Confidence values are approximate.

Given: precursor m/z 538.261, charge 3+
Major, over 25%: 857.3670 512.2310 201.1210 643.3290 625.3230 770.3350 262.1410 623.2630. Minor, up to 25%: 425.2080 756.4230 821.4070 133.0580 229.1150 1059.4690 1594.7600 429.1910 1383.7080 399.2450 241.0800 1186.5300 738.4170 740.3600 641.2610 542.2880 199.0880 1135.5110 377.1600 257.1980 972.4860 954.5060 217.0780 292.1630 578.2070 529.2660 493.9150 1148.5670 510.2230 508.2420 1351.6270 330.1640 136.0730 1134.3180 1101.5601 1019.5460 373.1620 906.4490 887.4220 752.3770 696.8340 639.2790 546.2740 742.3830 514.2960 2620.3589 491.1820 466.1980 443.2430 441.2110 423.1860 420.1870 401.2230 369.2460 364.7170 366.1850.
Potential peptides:
1. IAELDTLSEESYKD (prob. 0.99)
Peak annotations: 262.1410 -> y2 | 425.2080 -> y3 | 512.2310 -> y4 | 641.2610 -> y5 | 770.3350 -> y6 | 857.3670 -> y7 | 429.1910 -> y7++ | 1186.5300 -> y10 | 542.2880 -> b5 | 643.3290 -> b6 | 756.4230 -> b7 | 972.4860 -> b9 | 1101.5601 -> b10 | 1351.6270 -> b12 | 740.3600 -> b13++ | 623.2630 -> y5-H2O | 377.1600 -> y6-NH3++ | 420.1870 -> y7-H2O++ | 625.3230 -> b6-H2O | 738.4170 -> b7-H2O | 954.5060 -> b9-H2O | 514.2960 -> a5 | 330.1640 -> internal LDT | 508.2420 -> internal ESYK | 136.0730 -> Y immonium

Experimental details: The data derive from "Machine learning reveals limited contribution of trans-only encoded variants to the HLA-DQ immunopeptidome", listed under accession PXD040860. Taxonomy: Homo sapiens. Sample details: run type: fraction series; strain: IHW09093; material: HLA-homozygous B lymphoblastoid cells; medium: RPMI with 15% fetal bovine serum and sodium pyruvate; extract: HLA-DQ-bound peptides (SPVL3 antibody affinity eluate); fraction: RP-HPLC fraction 20. Enzyme: none (no digestion step). The mass spectrometer used for acquisition was TripleTOF 5600.